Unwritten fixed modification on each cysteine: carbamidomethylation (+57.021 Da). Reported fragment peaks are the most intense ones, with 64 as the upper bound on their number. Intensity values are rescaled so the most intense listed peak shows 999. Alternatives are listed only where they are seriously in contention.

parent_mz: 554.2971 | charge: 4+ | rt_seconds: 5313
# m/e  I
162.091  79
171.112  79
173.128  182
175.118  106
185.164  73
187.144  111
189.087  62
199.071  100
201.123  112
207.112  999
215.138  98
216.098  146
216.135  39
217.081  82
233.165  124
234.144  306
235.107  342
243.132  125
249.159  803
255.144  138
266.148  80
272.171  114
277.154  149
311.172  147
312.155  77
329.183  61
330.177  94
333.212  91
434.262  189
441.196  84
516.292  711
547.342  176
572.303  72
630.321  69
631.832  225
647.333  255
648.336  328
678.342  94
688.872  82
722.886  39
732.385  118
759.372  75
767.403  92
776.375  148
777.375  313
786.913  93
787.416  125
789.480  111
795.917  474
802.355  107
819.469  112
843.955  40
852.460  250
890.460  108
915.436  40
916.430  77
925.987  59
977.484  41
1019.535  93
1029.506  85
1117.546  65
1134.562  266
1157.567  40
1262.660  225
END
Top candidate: YLSFIGASIKDDDNKLTVSK
How sure: 99%
Lower-ranked matches: none close
Molecular formula: C99H160N24O33
Cleavages seen: 13 of 19
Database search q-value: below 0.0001
Protein: Dolichyl-diphosphooligosaccharide--protein glycosyltransferase subunit 1 (MEDL_18296, A0A8S3R481)
Location: 632-651
Residues the ladder does not order: Y1-L2, A7-I9, N14-K15, S19-K20
Labelled peaks: 171.112 internal IG | 173.128 internal LS-CO | 187.144 internal LT-CO | 201.123 internal LS | 207.112 internal SF-CO | 215.138 internal LT | 216.098 internal GAS | 216.135 y2-H2O | 234.144 y2 | 235.107 internal SF | 249.159 a2 | 277.154 b2 | 329.183 internal IGAS | 333.212 y3 | 434.262 y4 | 547.342 y5 | 631.832 y11++ | 722.886 y13-H2O++ | 767.403 y14++ | 786.913 y15-H2O++ | 787.416 y15-H2O++ M+1 | 789.480 y7 | 795.917 y15++ | 843.955 y16-NH3++ | 852.460 y16++ | 925.987 y17++ | 1019.535 y9 | 1117.546 y10-NH3 | 1134.562 y10 | 1262.660 y11

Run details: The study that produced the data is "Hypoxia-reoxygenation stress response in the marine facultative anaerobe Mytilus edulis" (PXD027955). Organism of origin: Mytilus edulis. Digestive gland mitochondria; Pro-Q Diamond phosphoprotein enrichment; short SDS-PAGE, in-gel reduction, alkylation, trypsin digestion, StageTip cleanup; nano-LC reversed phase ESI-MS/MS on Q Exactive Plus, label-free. Sample conditions: material: digestive gland mitochondria; extract: phosphoprotein enrichment; treatment: normoxic control. Digestion was done with trypsin.